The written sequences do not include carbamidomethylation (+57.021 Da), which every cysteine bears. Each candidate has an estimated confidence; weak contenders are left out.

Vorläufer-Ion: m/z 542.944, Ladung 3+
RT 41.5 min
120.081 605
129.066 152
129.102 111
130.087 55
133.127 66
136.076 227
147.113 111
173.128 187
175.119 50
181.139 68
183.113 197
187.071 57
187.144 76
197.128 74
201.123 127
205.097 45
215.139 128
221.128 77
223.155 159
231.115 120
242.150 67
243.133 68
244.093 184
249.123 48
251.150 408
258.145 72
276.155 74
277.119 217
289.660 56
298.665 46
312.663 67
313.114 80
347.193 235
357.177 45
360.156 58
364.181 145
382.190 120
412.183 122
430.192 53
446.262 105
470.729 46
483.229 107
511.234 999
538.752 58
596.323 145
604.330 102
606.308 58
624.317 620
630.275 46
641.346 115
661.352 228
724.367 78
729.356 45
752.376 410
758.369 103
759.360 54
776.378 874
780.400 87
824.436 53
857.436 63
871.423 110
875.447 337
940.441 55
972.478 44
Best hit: HLMEIQVN(+0.98)GGTVAEK
Confidence in the match: 99%
Mods: deamidation on N8
Calculated monoisotopic mass: 1625.8083 Da
Explained intensity: 65%
Backbone bonds with an ion: 12 of 14
Protein: Large ribosomal subunit protein uL3 (RPL3, P39023)
Residues: 179-193
Order not shown by the fragments: H1-L2, G10-T11
Identified fragments:
129.102	y1-H2O
130.087	y1-NH3
147.113	y1
173.128	int. TV-CO
183.113	int. TV-H2O
201.123	int. TV
215.139	int. EI-CO
223.155	a2
242.150	int. IQ
243.133	int. EI
251.150	b2
258.145	y2-H2O
276.155	y2
312.663	b5^2
347.193	y3
364.181	b3-H2O
382.190	b3
446.262	y4
511.234	b4
596.323	a5
604.330	y6
606.308	b5-H2O
624.317	b5
661.352	y7
752.376	b6
758.369	y8-H2O
776.378	y8
857.436	y9-H2O
875.447	y9

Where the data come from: In terms of species, the sample is from Homo sapiens. Sample details: strain: HCA2-hTert; material: primary fibroblasts; genotype: ATG5 knockout; treatment: heavy SILAC labeling (13C6 Arg, 13C6 Lys); time: 4 days of labeling; medium: SILAC MEM with 15% dialyzed FBS; setting: confluent quiescent culture; fraction: 2. MS2 fragmentation method: HCD.